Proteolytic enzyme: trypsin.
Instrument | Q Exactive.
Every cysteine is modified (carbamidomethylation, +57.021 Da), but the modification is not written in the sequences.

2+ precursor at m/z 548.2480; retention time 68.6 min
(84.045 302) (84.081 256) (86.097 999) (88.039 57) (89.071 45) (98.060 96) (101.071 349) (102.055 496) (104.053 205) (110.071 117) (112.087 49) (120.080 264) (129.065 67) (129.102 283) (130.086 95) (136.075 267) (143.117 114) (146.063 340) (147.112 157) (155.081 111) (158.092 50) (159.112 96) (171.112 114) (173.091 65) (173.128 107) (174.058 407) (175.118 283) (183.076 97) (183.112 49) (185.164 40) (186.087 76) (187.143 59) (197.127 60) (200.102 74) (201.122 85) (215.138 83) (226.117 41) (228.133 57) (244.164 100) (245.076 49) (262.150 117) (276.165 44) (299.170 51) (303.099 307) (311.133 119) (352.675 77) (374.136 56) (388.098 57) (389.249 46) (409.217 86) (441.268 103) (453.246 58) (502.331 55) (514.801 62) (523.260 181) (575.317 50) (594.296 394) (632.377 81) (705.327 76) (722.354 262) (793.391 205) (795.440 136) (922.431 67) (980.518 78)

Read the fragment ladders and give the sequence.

Precursor m/z 548.2480, charge 2+, neutral mass 1094.481 Da.

y series | from C-terminus | start H2O + H+ (19.018):
y1 175.118: +156.100 = R
y2 262.150: +87.032 = S
y3 409.217: +147.067 = F
y4 523.260: +114.043 = N
y5 594.296: +71.036 = A
y6 722.354: +128.058 = Q
y7 793.391: +71.037 = A
y8 922.431: +129.040 = E
From the last y ion to the intact peptide (MH+): 173.06 = M with the terminal +42.01

Starting from a proton (1.007), the b series reads from the N-terminus:
b1 174.058: +173.051 = M with the terminal +42.01
b2 303.099: +129.041 = E
b3 374.136: +71.037 = A

(ac)-MEAQANFSR matches; calculated mass 1094.481 Da.

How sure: 99%
Annotation: {"84.045": "imm(E-H2O)", "101.071": "imm(Q)", "102.055": "imm(E)", "104.053": "imm(M)", "112.087": "imm(R-NH3)", "120.080": "imm(F)", "146.063": "a(1)", "158.092": "y(1)-NH3", "174.058": "b(1)", "175.118": "y(1)", "262.150": "y(2)", "303.099": "b(2)", "352.675": "y(6)-H2O++", "374.136": "b(3)", "409.217": "y(3)", "523.260": "y(4)", "594.296": "y(5)", "705.327": "y(6)-NH3", "722.354": "y(6)", "793.391": "y(7)", "922.431": "y(8)"}